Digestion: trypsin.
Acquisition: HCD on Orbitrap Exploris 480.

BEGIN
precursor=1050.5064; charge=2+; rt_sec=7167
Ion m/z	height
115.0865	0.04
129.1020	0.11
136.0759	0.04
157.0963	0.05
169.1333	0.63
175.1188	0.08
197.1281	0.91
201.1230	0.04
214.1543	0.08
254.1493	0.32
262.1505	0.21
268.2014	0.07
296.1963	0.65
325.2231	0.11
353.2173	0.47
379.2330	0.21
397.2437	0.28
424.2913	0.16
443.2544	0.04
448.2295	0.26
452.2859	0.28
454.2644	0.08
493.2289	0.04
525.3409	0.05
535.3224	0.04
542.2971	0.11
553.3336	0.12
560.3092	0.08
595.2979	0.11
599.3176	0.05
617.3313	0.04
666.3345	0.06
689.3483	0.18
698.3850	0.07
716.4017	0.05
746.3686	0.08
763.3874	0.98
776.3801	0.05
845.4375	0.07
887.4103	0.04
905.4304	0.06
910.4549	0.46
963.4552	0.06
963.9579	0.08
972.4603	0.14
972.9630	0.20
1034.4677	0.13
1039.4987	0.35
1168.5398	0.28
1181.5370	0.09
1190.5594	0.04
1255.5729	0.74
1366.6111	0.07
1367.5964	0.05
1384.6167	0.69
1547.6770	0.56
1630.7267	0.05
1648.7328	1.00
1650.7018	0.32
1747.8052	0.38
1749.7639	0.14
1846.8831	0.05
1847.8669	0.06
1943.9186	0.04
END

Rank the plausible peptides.
1) GVPVVTYESEEFPAFWSR, very strong, 99%

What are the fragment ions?
a2 129.1020 | Y immonium 136.0759 | b2 157.0963 | VP-CO internal 169.1333 | y1 175.1188 | VP internal 197.1281 | VT internal 201.1230 | b3 254.1493 | y2 262.1505 | VPV internal 296.1963 | a4 325.2231 | b4 353.2173 | PVVT internal 397.2437 | a5 424.2913 | y3 448.2295 | b5 452.2859 | VTYE internal 493.2289 | a6 525.3409 | b6-H2O 535.3224 | b6 553.3336 | PVVTY internal 560.3092 | y4 595.2979 | y5 666.3345 | PVVTYE internal 689.3483 | b7-H2O 698.3850 | b7 716.4017 | y6 763.3874 | b8 845.4375 | y7 910.4549 | y16-H2O^2 963.4552 | y16-H2O^2 M+1 963.9579 | y16^2 972.4603 | y16^2 M+1 972.9630 | y8 1039.4987 | y9 1168.5398 | b11 1190.5594 | y10 1255.5729 | y11-H2O 1366.6111 | y11-NH3 1367.5964 | y11 1384.6167 | y12 1547.6770 | y13-H2O 1630.7267 | y13 1648.7328 | y14 1747.8052 | y16 1943.9186

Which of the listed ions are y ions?
y1, y2, y3, y4, y5, y6, y7, y8, y9, y10, y11, y12, y13, y14 and y16.

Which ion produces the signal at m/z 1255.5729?
m/z 1255.5729 is due to y10, that is, the last 10 residues (SEEFPAFWSR), charge 1+.

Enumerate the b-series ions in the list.
b2, b3, b4, b5, b6, b7, b8 and b11.